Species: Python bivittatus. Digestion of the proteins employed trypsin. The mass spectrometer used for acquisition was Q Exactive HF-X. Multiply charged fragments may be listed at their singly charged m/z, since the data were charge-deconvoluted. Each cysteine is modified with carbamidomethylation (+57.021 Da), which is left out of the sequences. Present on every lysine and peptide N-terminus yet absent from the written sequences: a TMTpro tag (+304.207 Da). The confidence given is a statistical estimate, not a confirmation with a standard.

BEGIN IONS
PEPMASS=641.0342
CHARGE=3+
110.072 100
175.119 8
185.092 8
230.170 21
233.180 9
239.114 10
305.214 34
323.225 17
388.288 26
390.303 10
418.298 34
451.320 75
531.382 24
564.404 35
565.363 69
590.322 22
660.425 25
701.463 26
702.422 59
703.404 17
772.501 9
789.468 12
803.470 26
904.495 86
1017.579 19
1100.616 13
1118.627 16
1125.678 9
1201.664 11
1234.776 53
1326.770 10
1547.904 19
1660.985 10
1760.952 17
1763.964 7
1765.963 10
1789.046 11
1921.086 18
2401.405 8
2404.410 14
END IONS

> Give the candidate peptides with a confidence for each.
ILEEDITTHNK (99%)

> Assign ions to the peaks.
110.072 Imm-H, 239.114 internal-TH, 305.214 whole tag, 390.303 a1, 418.298 b1, 451.320 y1, 531.382 b2, 565.363 y2, 660.425 b3, 702.422 y3, 789.468 b4, 803.470 y4, 904.495 b5, 1017.579 b6, 1100.616 b7-H2O, 1118.627 b7, 1201.664 b8-H2O, 1921.086 precursor

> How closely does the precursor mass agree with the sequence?
Taking 641.0344 as the calculated m/z, the error equals -0.3 ppm.

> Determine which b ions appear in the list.
b1, b2, b3, b4, b5, b6 and b7.

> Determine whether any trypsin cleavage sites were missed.
No, none.

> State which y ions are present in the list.
y1, y2, y3 and y4.